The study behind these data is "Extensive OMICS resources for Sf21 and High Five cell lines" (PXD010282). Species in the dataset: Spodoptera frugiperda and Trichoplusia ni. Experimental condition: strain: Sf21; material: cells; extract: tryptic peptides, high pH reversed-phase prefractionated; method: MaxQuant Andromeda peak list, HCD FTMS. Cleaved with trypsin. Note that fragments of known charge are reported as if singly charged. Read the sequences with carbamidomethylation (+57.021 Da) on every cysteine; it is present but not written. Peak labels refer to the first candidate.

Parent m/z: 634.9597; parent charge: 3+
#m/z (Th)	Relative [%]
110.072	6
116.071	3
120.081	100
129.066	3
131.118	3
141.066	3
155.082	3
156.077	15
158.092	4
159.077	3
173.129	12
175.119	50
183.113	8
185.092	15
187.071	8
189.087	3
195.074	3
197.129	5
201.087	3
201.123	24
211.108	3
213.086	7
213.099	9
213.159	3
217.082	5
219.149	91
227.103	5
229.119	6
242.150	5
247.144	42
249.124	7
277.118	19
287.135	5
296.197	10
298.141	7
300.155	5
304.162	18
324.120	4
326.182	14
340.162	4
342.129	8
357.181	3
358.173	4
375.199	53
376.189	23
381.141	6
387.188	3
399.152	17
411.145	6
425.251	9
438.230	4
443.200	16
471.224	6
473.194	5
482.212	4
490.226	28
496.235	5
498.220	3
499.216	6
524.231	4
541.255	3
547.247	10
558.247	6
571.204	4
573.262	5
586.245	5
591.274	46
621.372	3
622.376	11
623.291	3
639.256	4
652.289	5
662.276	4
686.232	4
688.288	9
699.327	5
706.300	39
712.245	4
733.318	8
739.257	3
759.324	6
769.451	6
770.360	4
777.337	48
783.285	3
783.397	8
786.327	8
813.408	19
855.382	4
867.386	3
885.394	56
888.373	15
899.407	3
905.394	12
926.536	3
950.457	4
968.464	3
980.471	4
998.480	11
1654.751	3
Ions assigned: {"175.119": "y1 +R", "304.162": "y2 +E", "375.199": "y3 +A", "490.226": "y4 +D", "591.274": "y5 +T", "706.300": "y6 +D", "777.337": "y7 +A", "905.394": "y8 +Q", "247.144": "b2 +VF", "499.216": "b4 +E(+23.96)V", "586.245": "b5 +S", "699.327": "b6 +L", "770.360": "b7 +A", "885.394": "b8 +D", "998.480": "b9 +L", "158.092": "y1-NH3", "287.135": "y2-NH3", "358.173": "y3-NH3", "573.262": "y5-H2O", "688.288": "y6-H2O", "759.324": "y7-H2O", "888.373": "y8-NH3", "558.247": "y10-H2O(2+)", "867.386": "b8-H2O", "980.471": "b9-H2O", "219.149": "a2", "159.077": "int AD-CO", "173.129": "int SL-CO", "183.113": "int SL-H2O", "187.071": "int AD", "189.087": "int DT-CO", "201.087": "int AE", "201.123": "int SL", "217.082": "int DT", "229.119": "int DL", "242.150": "int LQ", "300.155": "int LAD", "387.188": "int SLAD", "120.081": "F immonium"}
Rank 1: VFEVSLADLQADTDAER with an aluminium ion in place of three protons (+23.958 Da) (unlocalised), probability 0.90
Source protein: Small ribosomal subunit protein eS1 (Q95V35)
Organism: Spodoptera frugiperda